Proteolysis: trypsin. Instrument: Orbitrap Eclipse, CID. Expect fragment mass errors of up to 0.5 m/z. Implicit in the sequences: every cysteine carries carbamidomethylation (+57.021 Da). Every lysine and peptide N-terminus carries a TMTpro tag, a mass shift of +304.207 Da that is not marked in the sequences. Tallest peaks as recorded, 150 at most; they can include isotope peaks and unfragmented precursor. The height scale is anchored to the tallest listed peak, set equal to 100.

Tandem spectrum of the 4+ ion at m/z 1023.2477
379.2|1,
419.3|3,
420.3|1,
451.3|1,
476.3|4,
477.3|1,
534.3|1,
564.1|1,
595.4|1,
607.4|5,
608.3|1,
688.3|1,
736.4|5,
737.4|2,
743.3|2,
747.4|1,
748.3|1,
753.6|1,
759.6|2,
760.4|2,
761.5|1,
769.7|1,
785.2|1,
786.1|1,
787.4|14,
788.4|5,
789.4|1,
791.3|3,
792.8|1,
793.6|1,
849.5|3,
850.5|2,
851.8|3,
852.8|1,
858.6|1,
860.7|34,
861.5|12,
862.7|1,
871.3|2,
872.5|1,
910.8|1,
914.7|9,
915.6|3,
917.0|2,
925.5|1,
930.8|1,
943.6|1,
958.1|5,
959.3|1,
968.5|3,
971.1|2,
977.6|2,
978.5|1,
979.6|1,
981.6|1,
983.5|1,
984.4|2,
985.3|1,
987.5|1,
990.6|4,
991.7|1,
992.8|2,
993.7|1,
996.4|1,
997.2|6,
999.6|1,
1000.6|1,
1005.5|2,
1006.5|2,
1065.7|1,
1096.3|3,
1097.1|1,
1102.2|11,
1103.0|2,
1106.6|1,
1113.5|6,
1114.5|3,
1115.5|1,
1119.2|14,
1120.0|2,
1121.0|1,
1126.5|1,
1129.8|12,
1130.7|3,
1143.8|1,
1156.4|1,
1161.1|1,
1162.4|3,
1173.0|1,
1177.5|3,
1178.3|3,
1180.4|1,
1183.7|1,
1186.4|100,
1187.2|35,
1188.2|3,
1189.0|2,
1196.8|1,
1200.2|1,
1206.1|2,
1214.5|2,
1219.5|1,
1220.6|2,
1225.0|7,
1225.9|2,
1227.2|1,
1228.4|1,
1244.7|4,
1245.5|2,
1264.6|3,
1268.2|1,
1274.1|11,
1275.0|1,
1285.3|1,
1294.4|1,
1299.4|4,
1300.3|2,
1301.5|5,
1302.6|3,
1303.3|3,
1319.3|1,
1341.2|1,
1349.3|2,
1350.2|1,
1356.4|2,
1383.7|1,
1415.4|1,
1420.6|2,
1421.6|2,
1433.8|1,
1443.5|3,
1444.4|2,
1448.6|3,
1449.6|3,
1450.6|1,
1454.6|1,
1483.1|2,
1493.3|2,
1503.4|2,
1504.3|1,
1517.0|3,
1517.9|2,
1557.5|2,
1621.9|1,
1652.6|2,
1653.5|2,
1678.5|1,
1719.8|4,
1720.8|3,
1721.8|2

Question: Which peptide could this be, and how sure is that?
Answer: DNPGVPGNAGPPSHIIGDEEIPENCLEQLEMGFPR - very high, 99%

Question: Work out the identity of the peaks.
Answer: 419.3 (y3), 476.3 (y4), 607.4 (y5), 736.4 (y6), 849.5 (y7), 977.6 (y8), 1719.8 (y14), 860.7 (y14^2), 917.0 (y15^2), 1102.2 (y30^3), 787.4 (b5), 914.7 (b16^2), 1129.8 (b20^2), 1186.4 (b21^2), 1299.4 (b23^2), 1356.4 (b24^2), 477.3 (y4 M+1), 608.3 (y5 M+1), 737.4 (y6 M+1), 788.4 (b5 M+1), 850.5 (y7 M+1), 978.5 (y8 M+1), 1720.8 (y14 M+1)